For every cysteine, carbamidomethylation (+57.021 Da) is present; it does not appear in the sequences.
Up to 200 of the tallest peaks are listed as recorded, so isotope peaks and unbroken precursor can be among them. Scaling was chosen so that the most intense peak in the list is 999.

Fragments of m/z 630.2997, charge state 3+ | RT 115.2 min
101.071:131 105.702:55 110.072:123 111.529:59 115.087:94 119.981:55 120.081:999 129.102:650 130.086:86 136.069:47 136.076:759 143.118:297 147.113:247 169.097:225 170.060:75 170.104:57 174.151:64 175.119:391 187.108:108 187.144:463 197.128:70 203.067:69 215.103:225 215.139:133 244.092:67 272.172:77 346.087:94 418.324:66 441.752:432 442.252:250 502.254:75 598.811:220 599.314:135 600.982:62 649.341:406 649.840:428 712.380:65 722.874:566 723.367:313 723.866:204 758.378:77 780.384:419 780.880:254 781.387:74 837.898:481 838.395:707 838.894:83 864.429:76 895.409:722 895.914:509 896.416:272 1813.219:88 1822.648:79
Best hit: VDDDFTAQDYRLQFR
Match confidence: confident
Molecular formula: C83H121N23O28
Matched intensity: 68%
Precursor neutral mass: 1887.877 Da
Residues whose order the peaks leave open: A7-D9, Y10-F14
Identified fragments: 101.071 is imm(Q) | 120.081 is imm(F) | 136.076 is imm(Y) | 175.119 is y1 | 187.108 is a2 | 215.103 is b2 | 244.092 is internal QD | 346.087 is internal DDD | 441.752 is y6^2 | 442.252 is y6^2 isotope | 598.811 is y9^2 | 599.314 is y9^2 isotope | 649.341 is y10^2 | 649.840 is y10^2 isotope | 722.874 is y11^2 | 780.384 is y12^2 | 780.880 is y12^2 isotope | 781.387 is y12^2 2nd isotope | 837.898 is y13^2 | 838.395 is y13^2 isotope | 838.894 is y13^2 2nd isotope | 895.409 is y14^2 | 895.914 is y14^2 isotope | 896.416 is y14^2 2nd isotope

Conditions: Sampled organism(s): Homo sapiens. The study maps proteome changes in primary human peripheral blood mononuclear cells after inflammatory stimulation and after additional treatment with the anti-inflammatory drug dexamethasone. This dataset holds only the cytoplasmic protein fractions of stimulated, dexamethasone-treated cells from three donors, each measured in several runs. The protease used was trypsin. Tandem mass spectra were obtained by HCD.